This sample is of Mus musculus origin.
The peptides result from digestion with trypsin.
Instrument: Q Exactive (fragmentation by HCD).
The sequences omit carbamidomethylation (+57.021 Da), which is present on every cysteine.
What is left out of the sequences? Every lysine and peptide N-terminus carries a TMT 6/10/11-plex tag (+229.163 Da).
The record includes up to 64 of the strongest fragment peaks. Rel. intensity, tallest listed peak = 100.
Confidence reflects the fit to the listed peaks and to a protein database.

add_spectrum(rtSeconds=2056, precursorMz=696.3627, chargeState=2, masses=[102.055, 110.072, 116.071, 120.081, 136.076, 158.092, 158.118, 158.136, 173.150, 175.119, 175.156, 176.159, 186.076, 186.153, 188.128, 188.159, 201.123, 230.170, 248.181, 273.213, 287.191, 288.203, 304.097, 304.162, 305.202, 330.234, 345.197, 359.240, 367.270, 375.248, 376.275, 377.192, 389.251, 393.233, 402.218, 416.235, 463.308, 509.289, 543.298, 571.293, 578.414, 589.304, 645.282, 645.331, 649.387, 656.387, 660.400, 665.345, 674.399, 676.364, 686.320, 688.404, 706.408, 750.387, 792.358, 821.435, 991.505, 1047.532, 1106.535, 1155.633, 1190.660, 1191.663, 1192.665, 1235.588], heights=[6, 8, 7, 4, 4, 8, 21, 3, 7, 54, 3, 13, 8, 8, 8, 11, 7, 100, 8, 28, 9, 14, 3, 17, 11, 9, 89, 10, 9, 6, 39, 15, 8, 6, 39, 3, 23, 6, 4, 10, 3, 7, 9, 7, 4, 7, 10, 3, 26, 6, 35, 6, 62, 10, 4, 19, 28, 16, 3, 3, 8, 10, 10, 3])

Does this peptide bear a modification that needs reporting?
Yes, deamidation on N4.

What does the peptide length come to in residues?
Residues: 8.

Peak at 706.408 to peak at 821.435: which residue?
Between the peaks lies a gap of 115.027, matching asparagine (N) with deamidation, for which the residue mass is 115.027.

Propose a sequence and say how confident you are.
{"DPEN(+0.98)GWSK": "99%"}

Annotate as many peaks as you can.
* 102.055 = immonium E
* 230.170 = cleaved tag
* 345.197 = b1+
* 376.275 = y1+
* 402.218 = y5-H2O++
* 463.308 = y2+
* 543.298 = a3+
* 571.293 = b3+
* 649.387 = y3+
* 686.320 = b4+
* 688.404 = y4-H2O+
* 706.408 = y4+
* 821.435 = y5+
* 1047.532 = y7+

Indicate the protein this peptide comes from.
Kelch-like protein 31 (Klhl31, Q8BWA5), residues 340 to 347.

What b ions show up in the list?
b1, b3 and b4.